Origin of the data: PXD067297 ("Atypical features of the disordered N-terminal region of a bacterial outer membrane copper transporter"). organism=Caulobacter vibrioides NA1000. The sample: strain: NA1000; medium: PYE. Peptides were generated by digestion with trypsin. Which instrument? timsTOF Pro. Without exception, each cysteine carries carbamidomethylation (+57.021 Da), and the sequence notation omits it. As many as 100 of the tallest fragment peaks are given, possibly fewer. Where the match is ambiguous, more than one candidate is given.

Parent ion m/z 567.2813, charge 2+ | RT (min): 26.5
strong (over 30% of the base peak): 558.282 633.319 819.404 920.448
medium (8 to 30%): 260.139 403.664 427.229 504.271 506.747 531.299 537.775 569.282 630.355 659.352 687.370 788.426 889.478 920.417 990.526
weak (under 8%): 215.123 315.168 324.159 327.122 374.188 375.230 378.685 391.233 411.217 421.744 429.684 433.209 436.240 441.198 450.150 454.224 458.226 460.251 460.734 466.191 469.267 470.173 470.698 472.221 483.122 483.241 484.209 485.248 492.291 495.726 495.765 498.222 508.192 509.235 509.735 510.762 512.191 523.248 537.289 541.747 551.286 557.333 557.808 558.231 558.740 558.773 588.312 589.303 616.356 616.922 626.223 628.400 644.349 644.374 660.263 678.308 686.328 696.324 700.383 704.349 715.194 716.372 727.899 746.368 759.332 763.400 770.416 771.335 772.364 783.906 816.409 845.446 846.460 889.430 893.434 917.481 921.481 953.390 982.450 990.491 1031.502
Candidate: NVTWEETVR [very strong, 99%]
PTMs: none
Elemental formula: C49H76N14O17
Theoretical neutral mass: 1132.5513 Da
Mass error: -2.9 ppm
Explained intensity: 35%
Backbone bonds with an ion: 5 of 8
Residues whose order the peaks leave open: N1-V2, T7-R9
Peak labels:
y3	375.23
y4	504.27
y5	633.32
y6	819.40
y7	920.45
y7²⁺	460.73
b3	315.17
b6	759.33
b4-H2O	483.24
precursor-H2O²⁺	558.28
precursor-NH3²⁺	558.77